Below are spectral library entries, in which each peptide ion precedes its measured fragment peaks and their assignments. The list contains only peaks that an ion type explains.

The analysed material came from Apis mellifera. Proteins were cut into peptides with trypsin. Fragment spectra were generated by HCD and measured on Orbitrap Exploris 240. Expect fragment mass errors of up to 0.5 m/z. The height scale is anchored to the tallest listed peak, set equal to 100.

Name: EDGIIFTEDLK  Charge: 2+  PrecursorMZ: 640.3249
120.22 22 Imm-F
129.18 21 y1-H2O
147.19 31 y1
217.18 17 a2
227.17 93 b2-H2O
245.14 30 b2
260.27 72 y2
284.13 43 b3-H2O
302.22 79 b3
375.30 36 y3
387.28 29 a4
397.28 29 b4-H2O
415.23 15 b4
504.34 23 y4
588.31 18 y5-NH3
605.36 57 y5
752.47 100 y6
753.44 33 y6+i
865.58 85 y7
866.56 43 y7+i
P(correct): 99%

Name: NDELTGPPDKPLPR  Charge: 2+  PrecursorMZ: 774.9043
175.20 13 y1
202.21 15 a2
213.15 25 b2-NH3
230.26 79 b2
255.26 13 y2-NH3
272.24 28 y2
341.29 14 b3-H2O
342.16 19 b3-NH3
359.18 100 b3
360.24 27 b3+i
460.35 20 y8^2
472.30 14 b4
482.34 50 y4
483.32 13 y4+i
610.49 84 y5
611.47 21 y5+i
822.61 24 y7
919.64 53 y8
920.59 22 y8+i
976.64 70 y9
977.62 34 y9+i
1077.71 73 y10
1078.64 34 y10+i
1190.78 20 y11
P(correct): 99%